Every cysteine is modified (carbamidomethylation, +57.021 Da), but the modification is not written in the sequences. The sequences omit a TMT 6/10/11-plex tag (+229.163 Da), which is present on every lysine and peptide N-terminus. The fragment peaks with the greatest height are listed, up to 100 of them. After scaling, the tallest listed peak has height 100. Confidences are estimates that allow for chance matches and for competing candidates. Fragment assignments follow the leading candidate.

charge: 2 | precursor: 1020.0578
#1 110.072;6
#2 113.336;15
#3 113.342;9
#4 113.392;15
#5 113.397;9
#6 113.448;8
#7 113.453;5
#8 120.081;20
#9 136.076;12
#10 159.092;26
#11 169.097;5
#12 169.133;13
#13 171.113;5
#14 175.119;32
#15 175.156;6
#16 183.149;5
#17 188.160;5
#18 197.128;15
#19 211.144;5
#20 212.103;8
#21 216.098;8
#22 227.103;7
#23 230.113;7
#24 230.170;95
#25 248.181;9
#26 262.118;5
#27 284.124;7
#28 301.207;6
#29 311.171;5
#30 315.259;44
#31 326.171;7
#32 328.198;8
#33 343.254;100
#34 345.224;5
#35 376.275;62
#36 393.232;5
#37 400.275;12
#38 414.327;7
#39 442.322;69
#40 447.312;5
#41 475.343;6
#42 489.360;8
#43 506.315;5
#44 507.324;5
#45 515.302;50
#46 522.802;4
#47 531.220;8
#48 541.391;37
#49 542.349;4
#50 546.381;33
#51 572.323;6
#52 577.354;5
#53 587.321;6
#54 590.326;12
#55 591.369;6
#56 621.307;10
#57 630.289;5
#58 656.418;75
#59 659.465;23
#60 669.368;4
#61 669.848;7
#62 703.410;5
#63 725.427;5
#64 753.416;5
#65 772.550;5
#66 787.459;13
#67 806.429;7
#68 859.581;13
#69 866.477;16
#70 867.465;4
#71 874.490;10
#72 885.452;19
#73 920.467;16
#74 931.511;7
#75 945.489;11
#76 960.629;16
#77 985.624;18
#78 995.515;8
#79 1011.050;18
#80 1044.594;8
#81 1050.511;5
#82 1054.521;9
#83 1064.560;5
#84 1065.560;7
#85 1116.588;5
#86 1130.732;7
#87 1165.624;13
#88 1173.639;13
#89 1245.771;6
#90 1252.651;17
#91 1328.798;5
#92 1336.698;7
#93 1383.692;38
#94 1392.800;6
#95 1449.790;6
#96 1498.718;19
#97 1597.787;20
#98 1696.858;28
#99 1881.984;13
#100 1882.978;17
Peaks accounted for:
y1 +R	175.119
y3 +GL	345.224
y6 +SSA	590.326
y7 +I	703.410
y8 +Y	866.477
y9 +E	995.515
y11 +GL	1165.624
y12 +S	1252.651
y13 +M	1383.692
y14 +D	1498.718
y15 +V	1597.787
y16 +V	1696.858
b1 +I	343.254
b2 +V	442.322
b3 +V	541.391
b4 +D	656.418
b5 +M	787.459
b6 +S	874.490
b7 +G	931.511
b8 +L	1044.594
b9 +E	1173.639
b10 +Y	1336.698
b11 +I	1449.790
y3-NH3	328.198
a1	315.259
a2	414.327
prec-H2O^2+	1011.050
internal GL	171.113
internal SAG	216.098
imm Y	136.076
intact tag	230.170
ID: IVVDMSGLEYISSAGLR
Certainty: 99%
Next best: -
Modifications: only the fixed ones; Formula: C87[13C]4H152N21[15N]O28S; Error: +1.9 ppm; Explained intensity: 51%; Bonds covered: 13 of 16; From protein: Anti-sigma factor antagonist (DQK91_04905, A0A6P1ZNU3); Order not shown by the fragments: S12-A14, G15-L16

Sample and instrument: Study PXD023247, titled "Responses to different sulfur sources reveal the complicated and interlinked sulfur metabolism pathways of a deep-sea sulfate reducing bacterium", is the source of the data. Taxon: Oceanidesulfovibrio marinus. Sample conditions: run type: fraction series; strain: CS1; material: cells. The enzyme used for digestion was trypsin. The instrument was Q Exactive Plus, and the fragmentation method was HCD.